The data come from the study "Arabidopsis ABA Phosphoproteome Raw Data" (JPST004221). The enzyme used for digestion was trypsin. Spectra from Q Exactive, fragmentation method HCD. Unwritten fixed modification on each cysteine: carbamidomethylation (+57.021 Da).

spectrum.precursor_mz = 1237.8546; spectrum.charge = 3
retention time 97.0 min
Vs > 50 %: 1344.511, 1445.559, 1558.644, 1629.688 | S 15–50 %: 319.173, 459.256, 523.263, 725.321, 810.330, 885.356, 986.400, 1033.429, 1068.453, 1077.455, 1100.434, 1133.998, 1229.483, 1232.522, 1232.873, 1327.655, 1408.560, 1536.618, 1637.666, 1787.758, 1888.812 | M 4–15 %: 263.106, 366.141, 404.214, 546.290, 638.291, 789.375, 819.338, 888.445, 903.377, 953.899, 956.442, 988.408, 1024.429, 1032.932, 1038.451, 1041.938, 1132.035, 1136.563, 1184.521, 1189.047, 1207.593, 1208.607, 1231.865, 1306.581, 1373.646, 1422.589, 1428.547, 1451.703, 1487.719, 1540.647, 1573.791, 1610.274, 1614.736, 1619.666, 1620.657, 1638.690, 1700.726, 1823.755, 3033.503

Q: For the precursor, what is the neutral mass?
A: That works out to 3710.542 Da: (m/z − 1.00728) × 3.

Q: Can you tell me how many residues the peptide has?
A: Its length is 33 residues.

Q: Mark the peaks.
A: 1445.559 (y(13)), 1344.511 (y(12)), 1558.644 (y(14)), 1629.688 (y(15)), 523.263 (y(5)), 319.173 (y(3)), 1536.618 (b(13)), 1100.434 (y(10)), 885.356 (y(8)), 1077.455 (b(19)++), 1229.483 (y(11)), 1787.758 (y(17)), 1033.429 (b(18)-NH3++), 1408.560 (b(12)), 1068.453 (b(19)-H2O++), 725.321 (y(7)), 1637.666 (b(14)), 810.330 (b(14)-H2O++), 986.400 (y(9)), 1133.998 (b(20)++), 1888.812 (y(18)), 903.377 (b(15)-H2O++), 1032.932 (b(18)-H2O++), 819.338 (b(14)++), 1700.726 (y(16)), 1620.657 (b(14)-NH3), 1428.547 (y(13)-NH3), 638.291 (y(6)), 1184.521 (b(21)++), 1823.755 (b(15)), 1041.938 (b(18)++), 1619.666 (b(14)-H2O), 953.899 (b(16)-H2O++), 1540.647 (y(14)-H2O), 1422.589 (y(26)++)

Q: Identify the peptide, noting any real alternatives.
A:
1) DQDQFAYHMSNAQTWTSAALTDENTCSDGFSGR	confident, 99%

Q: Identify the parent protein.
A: Ripening-related protein-like (Q8L8T0), residues 135 to 167; number of other genes with the same peptide: 2.

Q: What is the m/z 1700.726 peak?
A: The identity of the m/z 1700.726 peak is y(16): the last 16 residues (AALTDENTCSDGFSGR), charge 1+.

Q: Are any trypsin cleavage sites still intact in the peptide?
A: Count: 0.